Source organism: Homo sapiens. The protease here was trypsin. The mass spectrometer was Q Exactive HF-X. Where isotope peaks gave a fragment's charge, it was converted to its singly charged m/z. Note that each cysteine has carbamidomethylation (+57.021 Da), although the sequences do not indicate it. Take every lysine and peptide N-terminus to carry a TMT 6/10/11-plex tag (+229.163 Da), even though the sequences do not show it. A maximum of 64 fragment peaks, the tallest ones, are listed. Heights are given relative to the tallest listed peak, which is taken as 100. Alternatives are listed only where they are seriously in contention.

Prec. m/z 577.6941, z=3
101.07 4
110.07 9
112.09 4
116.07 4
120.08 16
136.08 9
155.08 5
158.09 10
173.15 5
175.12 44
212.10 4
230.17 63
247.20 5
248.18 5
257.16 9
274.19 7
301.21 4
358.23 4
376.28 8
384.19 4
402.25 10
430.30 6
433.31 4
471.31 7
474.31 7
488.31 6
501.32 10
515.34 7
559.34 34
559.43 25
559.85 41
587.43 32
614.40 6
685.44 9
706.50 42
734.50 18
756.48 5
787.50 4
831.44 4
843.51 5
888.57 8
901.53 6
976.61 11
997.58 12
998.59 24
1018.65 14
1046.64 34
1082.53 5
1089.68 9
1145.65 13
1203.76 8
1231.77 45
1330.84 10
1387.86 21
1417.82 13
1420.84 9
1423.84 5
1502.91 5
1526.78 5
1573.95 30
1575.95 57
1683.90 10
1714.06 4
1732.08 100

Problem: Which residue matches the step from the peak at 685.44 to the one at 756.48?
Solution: The residue mass of alanine (A) is 71.04, which matches the gap of 71.04.

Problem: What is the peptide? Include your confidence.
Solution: KFPGSAALVGAVR 99%

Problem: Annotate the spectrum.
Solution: y1 175.12, y2 274.19, y4 402.25, y5 501.32, y6 614.40, y7 685.44, y8 756.48, y9 843.51, y11 997.58, b1 587.43, b2 734.50, b4 888.57, b5(2+) 488.31, b6 1046.64, b7(2+) 559.34, y1-17 158.09, y2-17 257.16, a1 559.43, a2 706.50, a6 1018.65, internal PGSAA 384.19, imm(R-17) 112.09, imm(F) 120.08, tag ion 230.17, b7(2+) iso1 559.85

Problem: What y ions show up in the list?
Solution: y1, y2, y4, y5, y6, y7, y8, y9 and y11.